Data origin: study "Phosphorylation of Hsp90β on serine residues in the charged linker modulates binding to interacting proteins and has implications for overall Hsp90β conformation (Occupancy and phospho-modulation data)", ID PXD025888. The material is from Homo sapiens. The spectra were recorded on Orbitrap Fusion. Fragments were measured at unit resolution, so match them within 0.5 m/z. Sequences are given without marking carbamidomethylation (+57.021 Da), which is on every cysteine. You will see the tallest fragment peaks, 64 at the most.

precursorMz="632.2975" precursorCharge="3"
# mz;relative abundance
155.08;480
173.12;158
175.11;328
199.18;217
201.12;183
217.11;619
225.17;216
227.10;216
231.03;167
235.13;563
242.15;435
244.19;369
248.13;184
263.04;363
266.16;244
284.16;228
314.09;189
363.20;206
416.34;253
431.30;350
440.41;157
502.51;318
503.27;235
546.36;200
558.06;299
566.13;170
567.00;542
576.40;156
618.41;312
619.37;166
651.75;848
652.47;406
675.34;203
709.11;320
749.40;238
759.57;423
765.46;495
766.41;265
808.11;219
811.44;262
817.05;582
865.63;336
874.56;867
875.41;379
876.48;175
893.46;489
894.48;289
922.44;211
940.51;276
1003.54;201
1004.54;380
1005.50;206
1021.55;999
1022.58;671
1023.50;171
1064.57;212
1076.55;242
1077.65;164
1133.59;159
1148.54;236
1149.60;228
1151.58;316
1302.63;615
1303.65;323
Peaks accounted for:
155.08 → y1
284.16 → y2
431.30 → y3
546.36 → y4
811.44 → y6
940.51 → y7
1076.55 → y8
1302.63 → y10
651.75 → y10(2+)
709.11 → y11(2+)
759.57 → y12(2+)
817.05 → y13(2+)
874.56 → y14(2+)
263.04 → b2
266.16 → y2-18
922.44 → y7-18
808.11 → y13-18(2+)
235.13 → a2
675.34 → y5 or b11(2+)
1077.65 → y8 M+1
1303.65 → y10 M+1
Sequence: FDDTNPEK[Label:13C(6)15N(2)]EK[Label:13C(6)15N(2)]EDFEK[Label:13C(6)15N(2)] (99%)
Molecular formula: C63[13C]18H119N13[15N]6O32
Calculated mass: 1893.8694 Da
Matched intensity: 38%
Protein: Bifunctional glutamate/proline--tRNA ligase (EPRS1, P07814)
Precursor neutral mass: 1893.871 Da